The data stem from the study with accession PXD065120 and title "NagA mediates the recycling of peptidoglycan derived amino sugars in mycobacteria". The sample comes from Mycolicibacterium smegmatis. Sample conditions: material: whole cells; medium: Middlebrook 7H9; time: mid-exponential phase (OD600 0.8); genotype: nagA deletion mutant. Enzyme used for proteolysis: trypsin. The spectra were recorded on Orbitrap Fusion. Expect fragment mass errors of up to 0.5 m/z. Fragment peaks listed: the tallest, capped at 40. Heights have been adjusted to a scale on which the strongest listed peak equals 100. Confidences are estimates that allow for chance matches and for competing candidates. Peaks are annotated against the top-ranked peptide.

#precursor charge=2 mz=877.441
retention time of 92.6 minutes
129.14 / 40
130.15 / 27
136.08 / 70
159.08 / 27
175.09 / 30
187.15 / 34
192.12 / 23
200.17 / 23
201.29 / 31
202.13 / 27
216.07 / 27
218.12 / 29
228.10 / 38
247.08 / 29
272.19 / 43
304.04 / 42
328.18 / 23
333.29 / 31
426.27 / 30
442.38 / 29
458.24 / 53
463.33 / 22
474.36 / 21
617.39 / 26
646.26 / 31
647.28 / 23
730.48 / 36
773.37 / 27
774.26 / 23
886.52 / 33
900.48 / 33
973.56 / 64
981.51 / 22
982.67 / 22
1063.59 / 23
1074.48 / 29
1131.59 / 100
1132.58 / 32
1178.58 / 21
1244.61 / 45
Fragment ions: 159.08 = Imm-W; 175.09 = y1; 247.08 = b2-H2O; 272.19 = y2; 304.04 = b3-H2O; 458.24 = y3; 773.37 = y6; 886.52 = y7; 973.56 = y8; 981.51 = b10; 1074.48 = y9; 1131.59 = y10; 1132.58 = y10 isotope; 1244.61 = y11
Call: YTGSTLGTSLLSDWPR - very high, 99%
Mods: none
Calculated mass: 1752.8683 Da
Share of listed intensity explained: 43%
Bond coverage: 9 of 15
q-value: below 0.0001
Protein: Ferredoxin-dependent glutamate synthase 1 (MSMEG_3225, A0QXA1)
Position in protein: 1463-1478
Species: Mycolicibacterium smegmatis
Observed mass: 1752.867 Da
Order not fixed by the main ion series: Y1-T5, L11-D13